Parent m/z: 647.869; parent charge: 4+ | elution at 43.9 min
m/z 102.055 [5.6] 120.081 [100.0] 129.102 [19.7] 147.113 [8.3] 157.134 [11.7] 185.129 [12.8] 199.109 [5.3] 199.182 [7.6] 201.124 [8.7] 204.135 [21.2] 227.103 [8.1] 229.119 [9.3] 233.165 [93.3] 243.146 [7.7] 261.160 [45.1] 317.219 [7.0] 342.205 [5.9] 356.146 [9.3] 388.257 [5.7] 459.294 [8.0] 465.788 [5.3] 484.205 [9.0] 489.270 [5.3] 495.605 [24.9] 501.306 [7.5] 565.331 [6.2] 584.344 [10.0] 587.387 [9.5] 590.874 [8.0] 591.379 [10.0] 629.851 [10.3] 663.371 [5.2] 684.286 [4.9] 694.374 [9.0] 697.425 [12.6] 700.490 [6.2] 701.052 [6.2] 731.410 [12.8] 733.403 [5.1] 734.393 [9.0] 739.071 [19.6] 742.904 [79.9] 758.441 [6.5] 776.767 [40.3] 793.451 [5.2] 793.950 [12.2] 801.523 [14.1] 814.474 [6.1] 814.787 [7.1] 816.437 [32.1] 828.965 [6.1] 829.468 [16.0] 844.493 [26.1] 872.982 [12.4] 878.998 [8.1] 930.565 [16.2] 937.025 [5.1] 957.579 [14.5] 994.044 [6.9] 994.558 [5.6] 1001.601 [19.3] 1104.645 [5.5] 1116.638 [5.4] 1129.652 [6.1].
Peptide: FLIDINKLFPEEQAETLKAAIGK - 50%; FLIDINKLFPEEQAETIKAAIGK - 50%
The I/L forms fit the peaks equally well.
Fragment matches (top candidate): 147.113 (y(1)+ +K), 204.135 (y(2)+ +G), 317.219 (y(3)+ +I), 388.257 (y(4)+ +A), 459.294 (y(5)+ +A), 587.387 (y(6)+ +K), 801.523 (y(8)+ +TL), 930.565 (y(9)+ +E), 465.788 (y(9)++), 1001.601 (y(10)+ +A), 501.306 (y(10)++), 1129.652 (y(11)+ +Q), 565.331 (y(11)++), 629.851 (y(12)++ +E), 694.374 (y(13)++ +E), 742.904 (y(14)++ +P), 495.605 (y(14)+++), 816.437 (y(15)++ +F), 872.982 (y(16)++ +L), 937.025 (y(17)++ +K), 994.044 (y(18)++ +N), 739.071 (y(20)+++ +DI), 776.767 (y(21)+++ +I), 814.474 (y(22)+++ +L), 261.160 (b(2)+ +FL), 489.270 (b(4)+ +ID), 844.493 (b(7)+ +INK), 957.579 (b(8)+ +L), 1104.645 (b(9)+ +F), 734.393 (b(19)+++), 814.787 (b(22)+++ +AIG), 129.102 (y(1)-H2O+), 243.146 (b(2)-H2O+), 584.344 (b(5)-H2O+), 233.165 (a(2)+), 157.134 (internal AI-CO), 185.129 (internal AI), 199.109 (internal PE-CO), 201.124 (internal ID-CO), 227.103 (internal PE), 229.119 (internal ID), 342.205 (internal LID), 356.146 (internal PEE), 484.205 (internal PEEQ), 684.286 (internal PEEQAE), 102.055 (immonium E), 120.081 (immonium F)

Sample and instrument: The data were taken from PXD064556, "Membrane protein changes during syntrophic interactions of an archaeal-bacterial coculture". Organisms in this study: Nitratidesulfovibrio vulgaris str. Hildenborough and Methanococcus maripaludis S2. Sample conditions: treatment: monoculture; material: whole cells; medium: CCMA medium, anaerobic, 37 °C; time: stationary phase. The proteins had been digested by trypsin. Instrument: Orbitrap Exploris 480, HCD.